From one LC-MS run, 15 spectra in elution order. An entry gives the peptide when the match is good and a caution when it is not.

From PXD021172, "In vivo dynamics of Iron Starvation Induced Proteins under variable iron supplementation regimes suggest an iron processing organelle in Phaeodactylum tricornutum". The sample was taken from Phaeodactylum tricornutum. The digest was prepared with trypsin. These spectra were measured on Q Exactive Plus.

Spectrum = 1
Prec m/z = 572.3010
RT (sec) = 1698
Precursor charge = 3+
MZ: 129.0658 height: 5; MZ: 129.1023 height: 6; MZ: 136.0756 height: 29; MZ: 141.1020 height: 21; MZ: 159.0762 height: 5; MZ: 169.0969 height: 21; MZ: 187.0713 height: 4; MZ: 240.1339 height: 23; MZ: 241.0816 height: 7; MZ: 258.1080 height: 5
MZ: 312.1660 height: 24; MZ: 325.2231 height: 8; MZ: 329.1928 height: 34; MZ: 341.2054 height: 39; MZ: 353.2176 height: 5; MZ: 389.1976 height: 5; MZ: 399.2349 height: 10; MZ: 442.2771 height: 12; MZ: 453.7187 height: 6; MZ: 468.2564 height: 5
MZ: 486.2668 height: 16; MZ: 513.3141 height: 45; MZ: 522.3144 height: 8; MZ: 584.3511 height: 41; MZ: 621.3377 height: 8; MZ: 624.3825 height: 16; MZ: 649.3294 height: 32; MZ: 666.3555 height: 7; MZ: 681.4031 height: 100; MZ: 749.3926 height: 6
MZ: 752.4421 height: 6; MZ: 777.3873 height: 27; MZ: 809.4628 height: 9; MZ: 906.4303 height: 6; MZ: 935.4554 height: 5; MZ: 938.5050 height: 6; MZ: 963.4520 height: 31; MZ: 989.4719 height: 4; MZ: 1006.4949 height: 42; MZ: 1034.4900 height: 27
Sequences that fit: no peptide assigned

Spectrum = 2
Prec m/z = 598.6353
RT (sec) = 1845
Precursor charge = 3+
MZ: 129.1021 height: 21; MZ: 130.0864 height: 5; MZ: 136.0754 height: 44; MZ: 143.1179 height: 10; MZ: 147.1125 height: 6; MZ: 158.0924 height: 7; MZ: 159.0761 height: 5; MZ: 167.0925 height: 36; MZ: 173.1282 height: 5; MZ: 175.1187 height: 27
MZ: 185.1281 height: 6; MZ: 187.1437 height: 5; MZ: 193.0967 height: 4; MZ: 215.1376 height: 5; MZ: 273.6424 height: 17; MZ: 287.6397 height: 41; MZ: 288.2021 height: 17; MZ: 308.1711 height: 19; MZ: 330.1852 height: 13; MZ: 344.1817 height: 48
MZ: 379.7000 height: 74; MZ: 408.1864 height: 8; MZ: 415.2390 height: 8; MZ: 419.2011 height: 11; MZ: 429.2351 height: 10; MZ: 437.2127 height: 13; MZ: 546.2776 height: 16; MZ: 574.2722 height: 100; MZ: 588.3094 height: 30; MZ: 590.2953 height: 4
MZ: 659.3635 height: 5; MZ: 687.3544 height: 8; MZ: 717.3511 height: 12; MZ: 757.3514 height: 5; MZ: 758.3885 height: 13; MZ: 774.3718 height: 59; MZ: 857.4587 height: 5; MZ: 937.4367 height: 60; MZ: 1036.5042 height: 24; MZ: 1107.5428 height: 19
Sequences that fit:
* [Carbamidomethyl]-HLEHIAVYGEGNELR: 0.50
* H[Carbamidomethyl]LEHIAVYGEGNELR: 0.25
The site of the modification is ambiguous.
Labelled peaks for the first candidate: Imm-Y (136.0754) | y1-NH3 (158.0924) | a1 (167.0925) | y1 (175.1187) | int(IA) (185.1281) | b4²⁺ (287.6397) | y2 (288.2021) | b2 (308.1711) | b5²⁺ (344.1817) | b6²⁺ (379.7000) | b3-H2O (419.2011) | b7²⁺ (429.2351) | b3 (437.2127) | a4 (546.2776) | b4 (574.2722) | y5 (588.3094) | a5 (659.3635) | b5 (687.3544) | y6 (717.3511) | y7-NH3 (757.3514) | b6 (758.3885) | y7 (774.3718) | b7 (857.4587) | y8 (937.4367) | y9 (1036.5042) | y10 (1107.5428)

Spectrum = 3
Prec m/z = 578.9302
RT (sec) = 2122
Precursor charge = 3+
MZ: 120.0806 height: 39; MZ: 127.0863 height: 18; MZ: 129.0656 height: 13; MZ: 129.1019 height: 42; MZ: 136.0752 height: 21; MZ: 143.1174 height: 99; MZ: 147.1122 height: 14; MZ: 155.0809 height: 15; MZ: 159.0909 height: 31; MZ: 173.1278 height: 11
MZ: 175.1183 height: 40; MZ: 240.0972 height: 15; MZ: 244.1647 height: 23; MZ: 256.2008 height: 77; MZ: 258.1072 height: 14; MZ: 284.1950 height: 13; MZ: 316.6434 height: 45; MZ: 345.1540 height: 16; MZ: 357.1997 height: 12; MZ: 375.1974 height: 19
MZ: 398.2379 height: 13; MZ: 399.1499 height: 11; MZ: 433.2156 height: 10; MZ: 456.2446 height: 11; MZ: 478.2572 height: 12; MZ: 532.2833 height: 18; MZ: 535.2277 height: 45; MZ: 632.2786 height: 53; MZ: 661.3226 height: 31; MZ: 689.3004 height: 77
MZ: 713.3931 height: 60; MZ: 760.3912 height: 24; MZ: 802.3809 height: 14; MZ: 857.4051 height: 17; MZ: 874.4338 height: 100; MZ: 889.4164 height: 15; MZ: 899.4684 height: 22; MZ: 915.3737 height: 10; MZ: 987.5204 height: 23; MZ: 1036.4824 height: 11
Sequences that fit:
* [Carbamidomethyl]-DGPEDKFSLGPC[Carbamidomethyl]AER: 0.35
* DGPED[Carbamidomethyl]KFSLGPC[Carbamidomethyl]AER: 0.25
* DGPEDK[Carbamidomethyl]FSLGPC[Carbamidomethyl]AER: 0.05
* DGPE[Carbamidomethyl]DKFSLGPC[Carbamidomethyl]AER: 0.05
The site of the modification is ambiguous.
Labelled peaks for the first candidate: Imm-F (120.0806) | y1 (175.1183) | y5²⁺ (316.6434) | y6²⁺ (345.1540) | y3 (375.1974) | int(GPED) (399.1499) | y4 (535.2277) | y5 (632.2786) | y6 (689.3004) | y7 (802.3809) | y8 (889.4164) | b8-H2O (915.3737) | y9 (1036.4824)

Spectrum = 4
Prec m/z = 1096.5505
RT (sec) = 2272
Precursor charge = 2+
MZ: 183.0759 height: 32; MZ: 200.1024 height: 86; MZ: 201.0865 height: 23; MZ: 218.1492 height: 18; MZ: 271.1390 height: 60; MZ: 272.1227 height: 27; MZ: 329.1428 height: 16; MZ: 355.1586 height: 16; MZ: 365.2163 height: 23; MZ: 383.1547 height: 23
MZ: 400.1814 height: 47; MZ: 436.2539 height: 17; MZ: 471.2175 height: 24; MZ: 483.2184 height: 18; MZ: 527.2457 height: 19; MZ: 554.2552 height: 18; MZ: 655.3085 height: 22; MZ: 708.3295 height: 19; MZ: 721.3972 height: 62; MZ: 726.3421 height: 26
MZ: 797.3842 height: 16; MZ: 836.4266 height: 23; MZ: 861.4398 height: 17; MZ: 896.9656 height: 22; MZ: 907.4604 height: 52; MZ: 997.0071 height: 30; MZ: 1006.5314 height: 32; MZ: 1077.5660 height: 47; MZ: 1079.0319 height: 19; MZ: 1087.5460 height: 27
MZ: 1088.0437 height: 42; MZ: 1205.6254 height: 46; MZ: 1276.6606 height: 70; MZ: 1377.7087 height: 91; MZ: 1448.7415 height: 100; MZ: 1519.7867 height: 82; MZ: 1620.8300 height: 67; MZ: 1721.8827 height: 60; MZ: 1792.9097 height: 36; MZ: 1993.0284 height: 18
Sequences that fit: no peptide assigned

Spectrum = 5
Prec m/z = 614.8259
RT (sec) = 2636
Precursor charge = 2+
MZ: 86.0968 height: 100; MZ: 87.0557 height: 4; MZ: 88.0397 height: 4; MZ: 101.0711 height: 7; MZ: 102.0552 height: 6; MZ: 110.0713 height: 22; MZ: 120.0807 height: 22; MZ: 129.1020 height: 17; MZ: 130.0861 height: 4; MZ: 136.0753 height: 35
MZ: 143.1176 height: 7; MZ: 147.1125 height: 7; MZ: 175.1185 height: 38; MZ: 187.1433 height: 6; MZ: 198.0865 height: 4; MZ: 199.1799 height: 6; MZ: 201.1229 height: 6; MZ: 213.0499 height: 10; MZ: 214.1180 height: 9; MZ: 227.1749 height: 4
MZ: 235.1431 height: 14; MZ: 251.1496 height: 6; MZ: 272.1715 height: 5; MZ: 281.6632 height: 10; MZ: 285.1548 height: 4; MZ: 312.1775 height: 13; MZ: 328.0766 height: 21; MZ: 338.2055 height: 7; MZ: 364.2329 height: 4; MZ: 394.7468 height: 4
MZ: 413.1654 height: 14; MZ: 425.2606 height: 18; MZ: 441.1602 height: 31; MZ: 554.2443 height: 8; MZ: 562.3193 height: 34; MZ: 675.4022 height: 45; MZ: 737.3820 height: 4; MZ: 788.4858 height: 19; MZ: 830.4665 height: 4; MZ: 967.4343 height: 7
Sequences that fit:
* DN[Ammonia-loss]DLILHLHR: 0.75
Labelled peaks: Imm-L/I (86.0968) | a1 (88.0397) | Imm-H (110.0713) | y1 (175.1185) | int(LI-CO) (199.1799) | b2 (213.0499) | int(LI) (227.1749) | int(LH) (251.1496) | y2 (312.1775) | b3 (328.0766) | y5²⁺ (338.2055) | int(ILH) (364.2329) | y6²⁺ (394.7468) | a4 (413.1654) | y3 (425.2606) | b4 (441.1602) | b5 (554.2443) | y4 (562.3193) | y5 (675.4022) | y6 (788.4858)

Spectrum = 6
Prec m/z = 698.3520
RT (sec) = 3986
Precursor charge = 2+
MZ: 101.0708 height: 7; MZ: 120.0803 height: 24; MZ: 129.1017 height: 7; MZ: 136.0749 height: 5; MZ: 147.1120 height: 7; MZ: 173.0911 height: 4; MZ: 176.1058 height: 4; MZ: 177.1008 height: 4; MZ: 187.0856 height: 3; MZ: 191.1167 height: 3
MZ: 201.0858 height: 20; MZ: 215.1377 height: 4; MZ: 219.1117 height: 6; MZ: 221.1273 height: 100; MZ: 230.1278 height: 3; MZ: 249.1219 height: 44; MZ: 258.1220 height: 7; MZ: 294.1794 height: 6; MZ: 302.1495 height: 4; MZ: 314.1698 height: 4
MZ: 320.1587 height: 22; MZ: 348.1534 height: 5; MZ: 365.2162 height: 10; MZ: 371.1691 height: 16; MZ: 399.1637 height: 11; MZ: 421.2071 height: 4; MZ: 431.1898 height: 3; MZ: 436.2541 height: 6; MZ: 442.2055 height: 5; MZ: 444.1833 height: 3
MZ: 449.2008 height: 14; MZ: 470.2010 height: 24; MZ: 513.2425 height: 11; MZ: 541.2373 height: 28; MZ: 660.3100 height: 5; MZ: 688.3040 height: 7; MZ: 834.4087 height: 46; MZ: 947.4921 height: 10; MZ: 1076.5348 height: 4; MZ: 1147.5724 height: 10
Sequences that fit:
* TFAEIPN[Ammonia-loss]GFAAFK: 0.70
Labelled peaks: Imm-F (120.0803) | y1-H2O (129.1017) | y1 (147.1120) | int(AE-CO) (173.0911) | int(FA-CO) (191.1167) | int(AE) (201.0858) | int(FA) (219.1117) | a2 (221.1273) | b2 (249.1219) | y2 (294.1794) | b3-H2O (302.1495) | int(AEI) (314.1698) | b3 (320.1587) | int(FAE) (348.1534) | y3 (365.2162) | int(PN[Ammonia-loss]GF) (399.1637) | a4 (421.2071) | b4-H2O (431.1898) | y4 (436.2541) | b4 (449.2008) | int(PN[Ammonia-loss]GFA) (470.2010) | int(PN[Ammonia-loss]GFAA) (541.2373) | y8 (834.4087) | y9 (947.4921) | y10 (1076.5348) | y11 (1147.5724)

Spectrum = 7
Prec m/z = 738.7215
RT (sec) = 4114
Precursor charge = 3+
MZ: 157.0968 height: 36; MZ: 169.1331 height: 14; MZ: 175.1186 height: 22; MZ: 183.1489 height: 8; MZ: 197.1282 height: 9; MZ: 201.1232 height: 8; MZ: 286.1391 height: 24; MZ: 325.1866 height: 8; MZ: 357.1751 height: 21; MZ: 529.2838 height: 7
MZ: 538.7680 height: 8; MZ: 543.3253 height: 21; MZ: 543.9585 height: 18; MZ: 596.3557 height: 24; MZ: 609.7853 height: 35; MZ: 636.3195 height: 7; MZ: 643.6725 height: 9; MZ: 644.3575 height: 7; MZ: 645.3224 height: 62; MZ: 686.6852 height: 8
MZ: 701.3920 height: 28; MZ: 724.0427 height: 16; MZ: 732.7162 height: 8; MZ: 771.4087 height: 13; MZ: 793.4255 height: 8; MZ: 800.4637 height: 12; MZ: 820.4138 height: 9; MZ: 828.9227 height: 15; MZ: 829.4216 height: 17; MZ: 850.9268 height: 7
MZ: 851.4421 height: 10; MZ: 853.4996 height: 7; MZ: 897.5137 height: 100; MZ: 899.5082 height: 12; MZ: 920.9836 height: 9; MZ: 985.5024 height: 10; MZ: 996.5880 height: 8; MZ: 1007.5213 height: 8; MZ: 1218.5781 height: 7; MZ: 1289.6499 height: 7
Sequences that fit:
* GVEAIDLGTPINVPVGTPTLGR with a calcium ion in place of two protons (+37.947 Da); the site is not settled: 0.40
Labelled peaks: b2 (157.0968) | int(VP-CO) (169.1331) | y1 (175.1186) | int(VP) (197.1282) | b3 (286.1391) | int(PIN) (325.1866) | b4 (357.1751) | y5 (543.3253) | y19³⁺ (643.6725) | y20³⁺ (686.6852) | y7 (701.3920) | prec-H2O³⁺ (732.7162) | y8 (800.4637) | y9 (897.5137) | y18-NH3²⁺ (920.9836) | y10 (996.5880) | b12 (1218.5781)

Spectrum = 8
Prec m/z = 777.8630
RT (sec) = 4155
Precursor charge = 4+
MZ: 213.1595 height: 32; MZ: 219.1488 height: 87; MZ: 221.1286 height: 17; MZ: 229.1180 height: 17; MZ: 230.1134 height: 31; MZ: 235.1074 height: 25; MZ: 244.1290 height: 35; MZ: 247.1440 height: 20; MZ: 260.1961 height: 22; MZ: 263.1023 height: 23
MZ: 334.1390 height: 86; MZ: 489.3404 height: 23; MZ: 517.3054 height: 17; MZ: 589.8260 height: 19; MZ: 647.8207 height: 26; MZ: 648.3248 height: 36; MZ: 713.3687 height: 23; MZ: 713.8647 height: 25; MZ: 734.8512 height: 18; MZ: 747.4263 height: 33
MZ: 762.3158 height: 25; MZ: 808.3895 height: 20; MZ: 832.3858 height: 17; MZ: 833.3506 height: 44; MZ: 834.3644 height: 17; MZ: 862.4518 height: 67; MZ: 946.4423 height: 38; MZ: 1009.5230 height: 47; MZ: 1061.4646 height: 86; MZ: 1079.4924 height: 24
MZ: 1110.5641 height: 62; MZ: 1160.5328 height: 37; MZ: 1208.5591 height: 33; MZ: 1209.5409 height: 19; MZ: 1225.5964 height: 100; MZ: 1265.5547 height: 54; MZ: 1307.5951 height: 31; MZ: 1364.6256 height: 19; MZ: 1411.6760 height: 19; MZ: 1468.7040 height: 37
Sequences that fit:
* GEFVGD[Carbamidomethyl]FRNDAIDFGWDTFDEETKLK: 0.50
* GEFVGDFRND[Carbamidomethyl]AIDFGWDTFDEETKLK: 0.20
The site of the modification is ambiguous.
Labelled peaks for the first candidate: int(FV-CO) (219.1488) | int(ID) (229.1180) | int(DF-CO) (235.1074) | int(FV) (247.1440) | y2 (260.1961) | int(DF) (263.1023) | b3 (334.1390) | y4 (489.3404) | y12²⁺ (734.8512) | y6 (747.4263) | y13²⁺ (808.3895) | y7 (862.4518) | y8 (1009.5230) | b9 (1079.4924) | y9 (1110.5641) | y10-NH3 (1208.5591) | y10 (1225.5964) | b11 (1265.5547) | y11 (1411.6760) | y12 (1468.7040)

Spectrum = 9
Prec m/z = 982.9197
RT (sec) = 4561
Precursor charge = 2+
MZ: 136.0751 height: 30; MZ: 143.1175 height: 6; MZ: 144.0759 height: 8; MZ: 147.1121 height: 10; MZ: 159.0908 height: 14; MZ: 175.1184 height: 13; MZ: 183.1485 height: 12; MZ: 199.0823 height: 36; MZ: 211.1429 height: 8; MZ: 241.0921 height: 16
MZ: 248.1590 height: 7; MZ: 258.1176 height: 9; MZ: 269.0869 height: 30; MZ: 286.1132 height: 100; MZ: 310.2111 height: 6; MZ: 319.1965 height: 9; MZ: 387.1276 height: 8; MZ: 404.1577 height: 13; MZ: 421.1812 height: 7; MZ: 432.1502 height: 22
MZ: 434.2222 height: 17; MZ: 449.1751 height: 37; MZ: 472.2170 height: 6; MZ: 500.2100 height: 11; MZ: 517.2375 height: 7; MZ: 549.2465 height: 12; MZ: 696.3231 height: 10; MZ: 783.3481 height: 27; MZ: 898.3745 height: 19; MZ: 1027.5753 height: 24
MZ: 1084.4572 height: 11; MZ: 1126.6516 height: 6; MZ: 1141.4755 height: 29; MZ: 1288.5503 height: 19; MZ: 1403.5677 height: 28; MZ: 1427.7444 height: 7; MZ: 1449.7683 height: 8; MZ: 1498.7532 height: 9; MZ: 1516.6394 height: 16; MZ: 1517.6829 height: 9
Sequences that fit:
* [Carbamidomethyl]-NNYIDFGWDSFDDATK: 0.65
Labelled peaks: Imm-Y (136.0751) | a1 (144.0759) | y1 (147.1121) | Imm-W (159.0908) | y2 (248.1590) | a2 (258.1176) | b2-NH3 (269.0869) | b2 (286.1132) | y3 (319.1965) | a3 (421.1812) | b3-NH3 (432.1502) | y4 (434.2222) | b3 (449.1751) | y5 (549.2465) | y6 (696.3231) | y7 (783.3481) | y8 (898.3745) | y9 (1084.4572) | y10 (1141.4755) | y11 (1288.5503) | y12 (1403.5677) | y13 (1516.6394)

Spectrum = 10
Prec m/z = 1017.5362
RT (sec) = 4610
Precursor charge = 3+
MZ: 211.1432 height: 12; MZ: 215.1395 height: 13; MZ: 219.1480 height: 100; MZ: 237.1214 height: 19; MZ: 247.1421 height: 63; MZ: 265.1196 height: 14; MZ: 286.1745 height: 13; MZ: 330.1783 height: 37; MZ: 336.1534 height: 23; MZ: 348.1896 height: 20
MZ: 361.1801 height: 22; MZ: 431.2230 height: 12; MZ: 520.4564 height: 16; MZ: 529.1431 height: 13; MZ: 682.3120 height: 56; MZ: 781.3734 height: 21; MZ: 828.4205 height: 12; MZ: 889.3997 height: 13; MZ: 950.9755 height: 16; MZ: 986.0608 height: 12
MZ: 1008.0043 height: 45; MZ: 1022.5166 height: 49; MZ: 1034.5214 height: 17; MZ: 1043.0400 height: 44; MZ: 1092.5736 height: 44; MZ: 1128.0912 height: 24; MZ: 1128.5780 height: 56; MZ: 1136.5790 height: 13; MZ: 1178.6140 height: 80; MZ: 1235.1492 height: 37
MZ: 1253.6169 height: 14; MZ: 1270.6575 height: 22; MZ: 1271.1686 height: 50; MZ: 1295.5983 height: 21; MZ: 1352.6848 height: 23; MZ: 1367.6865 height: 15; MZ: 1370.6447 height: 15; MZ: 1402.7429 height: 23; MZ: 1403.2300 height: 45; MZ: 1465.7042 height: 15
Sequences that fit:
* FVTYALTAVALQH[Carbamidomethyl]LGLGTDQLVGTYGER: 0.70
Labelled peaks: int(LT) (215.1395) | a2 (219.1480) | b2 (247.1421) | int(ALT) (286.1745) | b3-H2O (330.1783) | int(TYA) (336.1534) | b3 (348.1896) | y3 (361.1801) | y6 (682.3120) | y7 (781.3734) | y17²⁺ (950.9755) | y9 (1022.5166) | y19-NH3²⁺ (1034.5214) | y19²⁺ (1043.0400) | y20²⁺ (1092.5736) | y21²⁺ (1128.0912) | y22²⁺ (1178.6140) | y23²⁺ (1235.1492) | y24²⁺ (1270.6575) | y24²⁺ M+1 (1271.1686) | y12 (1295.5983) | y26²⁺ (1402.7429) | y14 (1465.7042)

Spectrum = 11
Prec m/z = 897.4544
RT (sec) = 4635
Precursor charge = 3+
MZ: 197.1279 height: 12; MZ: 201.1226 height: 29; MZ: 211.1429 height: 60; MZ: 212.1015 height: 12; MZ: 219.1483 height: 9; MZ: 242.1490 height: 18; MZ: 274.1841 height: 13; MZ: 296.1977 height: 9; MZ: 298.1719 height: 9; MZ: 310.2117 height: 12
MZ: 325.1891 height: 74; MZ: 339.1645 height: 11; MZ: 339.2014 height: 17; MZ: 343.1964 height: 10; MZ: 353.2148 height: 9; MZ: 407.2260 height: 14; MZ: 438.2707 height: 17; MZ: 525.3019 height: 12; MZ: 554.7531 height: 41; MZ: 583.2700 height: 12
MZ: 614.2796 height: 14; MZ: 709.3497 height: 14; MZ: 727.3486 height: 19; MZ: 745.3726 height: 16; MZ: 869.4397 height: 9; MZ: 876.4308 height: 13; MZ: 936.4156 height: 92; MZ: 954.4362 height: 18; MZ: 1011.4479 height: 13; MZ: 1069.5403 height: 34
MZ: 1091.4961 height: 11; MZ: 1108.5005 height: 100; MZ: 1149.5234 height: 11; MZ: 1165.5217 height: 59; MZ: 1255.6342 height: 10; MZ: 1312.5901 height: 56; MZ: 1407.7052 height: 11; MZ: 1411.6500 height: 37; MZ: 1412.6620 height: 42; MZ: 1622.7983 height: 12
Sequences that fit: no reliable match

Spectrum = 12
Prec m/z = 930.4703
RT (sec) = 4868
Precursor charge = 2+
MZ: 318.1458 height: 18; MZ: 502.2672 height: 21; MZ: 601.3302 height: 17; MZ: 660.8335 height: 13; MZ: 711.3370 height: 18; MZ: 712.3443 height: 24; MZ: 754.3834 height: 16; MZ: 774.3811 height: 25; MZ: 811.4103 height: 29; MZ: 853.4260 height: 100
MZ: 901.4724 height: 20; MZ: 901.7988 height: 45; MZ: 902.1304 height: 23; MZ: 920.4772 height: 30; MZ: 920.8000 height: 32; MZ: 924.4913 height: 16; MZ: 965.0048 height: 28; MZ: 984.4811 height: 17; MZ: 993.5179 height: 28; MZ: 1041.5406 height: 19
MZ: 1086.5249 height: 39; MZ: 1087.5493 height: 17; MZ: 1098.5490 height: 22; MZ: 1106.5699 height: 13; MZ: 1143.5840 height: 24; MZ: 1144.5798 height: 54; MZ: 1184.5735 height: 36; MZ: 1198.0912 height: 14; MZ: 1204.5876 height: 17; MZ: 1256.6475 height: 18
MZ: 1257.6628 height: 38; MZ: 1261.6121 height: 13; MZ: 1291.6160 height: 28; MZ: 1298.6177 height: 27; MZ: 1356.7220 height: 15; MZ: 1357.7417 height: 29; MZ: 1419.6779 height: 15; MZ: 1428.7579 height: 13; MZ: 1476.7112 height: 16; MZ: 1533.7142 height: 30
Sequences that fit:
* [Carbamidomethyl]-VGLGGGASYSTVFDAFVR: 0.35
Labelled peaks: y6 (754.3834) | y9 (1041.5406) | y10 (1204.5876) | y11 (1291.6160) | y13 (1419.6779) | y14 (1476.7112) | y15 (1533.7142)

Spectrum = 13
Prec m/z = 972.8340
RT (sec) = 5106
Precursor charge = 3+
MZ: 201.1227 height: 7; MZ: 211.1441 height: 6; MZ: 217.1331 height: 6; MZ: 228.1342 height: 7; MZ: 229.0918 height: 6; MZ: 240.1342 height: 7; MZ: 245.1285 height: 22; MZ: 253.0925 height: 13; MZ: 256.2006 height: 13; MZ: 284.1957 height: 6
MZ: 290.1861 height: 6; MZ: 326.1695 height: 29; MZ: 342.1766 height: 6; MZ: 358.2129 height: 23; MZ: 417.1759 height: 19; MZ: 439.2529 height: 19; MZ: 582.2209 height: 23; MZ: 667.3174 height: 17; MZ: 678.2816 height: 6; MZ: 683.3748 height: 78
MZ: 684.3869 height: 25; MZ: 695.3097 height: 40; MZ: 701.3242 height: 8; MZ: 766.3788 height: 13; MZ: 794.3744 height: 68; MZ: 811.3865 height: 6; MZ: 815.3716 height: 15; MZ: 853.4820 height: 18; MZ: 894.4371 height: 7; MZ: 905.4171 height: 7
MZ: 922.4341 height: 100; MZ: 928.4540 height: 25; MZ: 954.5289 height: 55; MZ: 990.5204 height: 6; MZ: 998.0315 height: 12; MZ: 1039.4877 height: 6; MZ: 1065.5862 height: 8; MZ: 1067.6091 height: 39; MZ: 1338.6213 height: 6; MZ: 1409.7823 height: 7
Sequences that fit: unassigned

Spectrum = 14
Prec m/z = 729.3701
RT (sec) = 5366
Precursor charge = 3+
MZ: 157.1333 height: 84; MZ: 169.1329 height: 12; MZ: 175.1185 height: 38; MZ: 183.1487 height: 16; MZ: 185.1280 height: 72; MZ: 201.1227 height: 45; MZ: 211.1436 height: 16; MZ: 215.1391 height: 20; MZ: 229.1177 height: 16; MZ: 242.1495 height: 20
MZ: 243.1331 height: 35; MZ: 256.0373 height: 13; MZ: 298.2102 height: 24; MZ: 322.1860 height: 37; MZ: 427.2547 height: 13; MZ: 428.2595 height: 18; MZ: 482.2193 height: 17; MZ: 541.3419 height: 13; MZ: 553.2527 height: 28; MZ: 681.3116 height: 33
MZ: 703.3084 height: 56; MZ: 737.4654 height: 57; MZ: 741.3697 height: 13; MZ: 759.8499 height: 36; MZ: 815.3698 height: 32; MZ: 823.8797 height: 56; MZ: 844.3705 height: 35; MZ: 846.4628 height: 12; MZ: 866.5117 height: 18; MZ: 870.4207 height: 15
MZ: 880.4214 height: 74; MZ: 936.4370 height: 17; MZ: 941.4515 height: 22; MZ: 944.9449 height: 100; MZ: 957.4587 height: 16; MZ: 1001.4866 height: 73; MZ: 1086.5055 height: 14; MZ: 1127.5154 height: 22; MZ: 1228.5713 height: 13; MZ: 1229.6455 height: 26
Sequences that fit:
* ALLELQLPAEELYQAFC[Carbamidomethyl]R + a sodium ion in place of a proton (+21.982 Da) (site open): 0.90
Labelled peaks: a2 (157.1333) | y1 (175.1185) | int(LP-CO) (183.1487) | b2 (185.1280) | int(LP) (211.1436) | int(LE-CO) (215.1391) | int(LQ) (242.1495) | int(LE) (243.1331) | b3 (298.2102) | b4 (427.2547) | y3 (482.2193) | y4 (553.2527) | y5 (681.3116) | y11²⁺ (703.3084) | y12²⁺ (759.8499) | y13-NH3²⁺ (815.3698) | y13²⁺ (823.8797) | y6 (844.3705) | y14²⁺ (880.4214) | y15-NH3²⁺ (936.4370) | y15²⁺ (944.9449) | y7 (957.4587) | y16²⁺ (1001.4866) | y8 (1086.5055) | b11 (1229.6455)

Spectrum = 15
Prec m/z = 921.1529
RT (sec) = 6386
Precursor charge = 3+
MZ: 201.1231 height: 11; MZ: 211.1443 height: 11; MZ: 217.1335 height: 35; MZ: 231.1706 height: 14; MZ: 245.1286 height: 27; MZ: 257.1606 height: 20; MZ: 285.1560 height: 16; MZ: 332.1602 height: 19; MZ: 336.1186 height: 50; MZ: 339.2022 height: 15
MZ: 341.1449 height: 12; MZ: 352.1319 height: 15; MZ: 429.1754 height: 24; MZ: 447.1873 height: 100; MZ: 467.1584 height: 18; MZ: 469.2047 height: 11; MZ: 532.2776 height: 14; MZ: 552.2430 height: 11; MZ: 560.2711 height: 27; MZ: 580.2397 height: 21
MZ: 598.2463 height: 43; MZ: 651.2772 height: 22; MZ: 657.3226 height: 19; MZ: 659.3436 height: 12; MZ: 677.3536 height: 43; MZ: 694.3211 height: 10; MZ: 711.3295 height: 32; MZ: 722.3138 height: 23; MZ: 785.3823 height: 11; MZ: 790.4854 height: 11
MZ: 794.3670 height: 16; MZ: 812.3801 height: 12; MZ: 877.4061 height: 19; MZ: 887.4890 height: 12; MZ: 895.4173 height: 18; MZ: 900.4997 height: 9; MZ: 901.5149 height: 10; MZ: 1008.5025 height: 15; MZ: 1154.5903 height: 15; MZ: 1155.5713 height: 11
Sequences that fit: no confident match